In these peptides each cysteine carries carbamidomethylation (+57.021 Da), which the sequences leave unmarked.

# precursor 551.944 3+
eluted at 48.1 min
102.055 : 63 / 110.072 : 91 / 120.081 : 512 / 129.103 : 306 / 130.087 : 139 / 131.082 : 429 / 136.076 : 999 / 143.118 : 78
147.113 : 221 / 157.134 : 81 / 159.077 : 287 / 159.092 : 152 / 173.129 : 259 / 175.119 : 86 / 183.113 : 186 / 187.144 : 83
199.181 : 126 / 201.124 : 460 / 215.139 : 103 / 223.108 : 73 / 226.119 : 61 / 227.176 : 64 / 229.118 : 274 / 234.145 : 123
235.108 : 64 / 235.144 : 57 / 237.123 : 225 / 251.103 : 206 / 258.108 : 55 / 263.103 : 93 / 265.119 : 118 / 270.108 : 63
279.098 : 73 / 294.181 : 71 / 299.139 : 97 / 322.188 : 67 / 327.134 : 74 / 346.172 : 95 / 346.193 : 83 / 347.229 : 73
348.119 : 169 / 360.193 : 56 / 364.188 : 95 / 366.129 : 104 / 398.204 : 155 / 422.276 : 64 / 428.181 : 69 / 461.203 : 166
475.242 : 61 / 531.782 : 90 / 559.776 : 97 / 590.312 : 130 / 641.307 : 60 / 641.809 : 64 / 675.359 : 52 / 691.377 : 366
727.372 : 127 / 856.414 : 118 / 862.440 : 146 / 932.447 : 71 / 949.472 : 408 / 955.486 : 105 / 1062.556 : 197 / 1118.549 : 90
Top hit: SALTYYVEHGADLSK
Estimated confidence: confident, 99%
Not ruled out: none close
Mods: none
Elemental formula: C74H112N18O25
Intensity explained: 37%
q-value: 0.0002
Source protein: 50 kDa hatching enzyme-like (LOC116286565, A0A6P8GZR6)
Protein positions: 100-114
Measured neutral mass: 1652.810 Da
Annotation: 102.06 [imm(E)], 110.07 [imm(H)], 129.10 [y1-H2O], 130.09 [y1-NH3], 131.08 [a2], 136.08 [imm(Y)], 147.11 [y1], 159.08 [b2], 234.15 [y2], 347.23 [y3], 364.19 [y7²⁺], 428.18 [int. TYY], 559.78 [y10²⁺], 590.31 [y6], 641.31 [y11²⁺], 641.81 [y11²⁺ iso1], 727.37 [y7], 856.41 [y8], 955.49 [y9], 1118.55 [y10]
Probable co-eluting peptide: LDYSIISGNPGDKFK (3+, m/z 551.96): 229.12 [b2], 294.18 [y2], 422.28 [y3], 691.38 [y6], 862.44 [y8], 949.47 [y9], 1062.56 [y10]

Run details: Species of origin: Actinia fragacea. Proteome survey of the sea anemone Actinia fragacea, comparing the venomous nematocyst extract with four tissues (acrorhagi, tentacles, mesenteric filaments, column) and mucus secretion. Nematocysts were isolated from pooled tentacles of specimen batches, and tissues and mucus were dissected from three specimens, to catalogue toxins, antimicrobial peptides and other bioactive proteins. Conditions of this sample: extract: SDT buffer protein extract, trypsin digest. Protein cleavage by trypsin. Recorded with HCD fragmentation (instrument: Q Exactive HF).